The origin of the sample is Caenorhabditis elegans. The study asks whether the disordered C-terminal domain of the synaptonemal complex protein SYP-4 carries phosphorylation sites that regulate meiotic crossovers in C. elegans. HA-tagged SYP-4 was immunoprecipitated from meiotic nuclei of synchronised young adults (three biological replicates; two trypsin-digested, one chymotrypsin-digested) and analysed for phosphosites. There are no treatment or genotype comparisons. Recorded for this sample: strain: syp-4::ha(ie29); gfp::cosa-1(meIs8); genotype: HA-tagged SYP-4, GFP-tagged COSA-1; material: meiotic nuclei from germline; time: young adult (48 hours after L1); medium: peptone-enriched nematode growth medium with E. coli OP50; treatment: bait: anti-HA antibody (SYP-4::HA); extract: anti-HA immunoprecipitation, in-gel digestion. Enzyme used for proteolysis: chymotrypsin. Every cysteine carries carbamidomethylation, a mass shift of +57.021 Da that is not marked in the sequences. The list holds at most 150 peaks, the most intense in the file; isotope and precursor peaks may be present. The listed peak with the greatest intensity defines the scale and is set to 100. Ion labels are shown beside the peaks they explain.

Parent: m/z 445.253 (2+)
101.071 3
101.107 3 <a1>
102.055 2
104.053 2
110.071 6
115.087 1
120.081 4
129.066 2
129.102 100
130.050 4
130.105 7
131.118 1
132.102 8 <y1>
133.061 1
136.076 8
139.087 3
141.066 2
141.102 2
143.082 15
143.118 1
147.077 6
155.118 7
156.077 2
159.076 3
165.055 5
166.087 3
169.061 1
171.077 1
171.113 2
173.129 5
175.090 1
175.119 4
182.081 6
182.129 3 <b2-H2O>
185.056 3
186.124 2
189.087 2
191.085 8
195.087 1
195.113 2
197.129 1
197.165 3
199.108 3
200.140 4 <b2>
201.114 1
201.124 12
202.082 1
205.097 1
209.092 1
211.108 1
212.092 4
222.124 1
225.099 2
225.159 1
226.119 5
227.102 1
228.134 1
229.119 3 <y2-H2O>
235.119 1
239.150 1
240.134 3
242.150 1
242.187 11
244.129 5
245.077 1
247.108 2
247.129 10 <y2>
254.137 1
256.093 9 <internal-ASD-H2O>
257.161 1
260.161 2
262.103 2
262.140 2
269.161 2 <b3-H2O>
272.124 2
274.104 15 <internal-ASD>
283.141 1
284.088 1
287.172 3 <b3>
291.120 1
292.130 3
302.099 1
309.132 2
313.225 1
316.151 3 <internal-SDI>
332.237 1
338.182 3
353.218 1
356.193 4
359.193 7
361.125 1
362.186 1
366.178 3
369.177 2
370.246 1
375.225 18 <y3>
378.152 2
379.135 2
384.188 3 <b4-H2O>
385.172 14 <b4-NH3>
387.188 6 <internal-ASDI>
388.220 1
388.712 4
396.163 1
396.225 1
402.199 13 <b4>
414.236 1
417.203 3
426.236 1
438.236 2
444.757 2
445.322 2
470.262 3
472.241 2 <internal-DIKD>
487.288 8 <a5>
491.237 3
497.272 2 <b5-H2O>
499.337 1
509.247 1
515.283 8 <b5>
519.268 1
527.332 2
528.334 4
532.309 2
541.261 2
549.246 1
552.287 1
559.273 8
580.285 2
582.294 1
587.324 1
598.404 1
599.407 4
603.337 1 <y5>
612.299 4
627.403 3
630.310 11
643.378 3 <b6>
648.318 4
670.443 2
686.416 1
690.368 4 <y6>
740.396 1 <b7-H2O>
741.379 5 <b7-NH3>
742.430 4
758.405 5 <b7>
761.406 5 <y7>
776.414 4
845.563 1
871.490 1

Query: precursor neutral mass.
M = (m/z − 1.00728) × 2 = 888.491 Da.

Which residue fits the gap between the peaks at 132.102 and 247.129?
Measured gap 115.027 versus residue mass 115.027: a match to aspartate (D).

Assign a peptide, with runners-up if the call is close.
KASDIKDL
Reliability: firm, 99%
Other contenders: none close

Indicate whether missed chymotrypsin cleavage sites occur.
No, none.

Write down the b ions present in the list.
b2, b3, b4, b5, b6 and b7.

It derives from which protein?
Protein LSM14 homolog car-1 (car-1, Q9XW17), residues 68 to 75.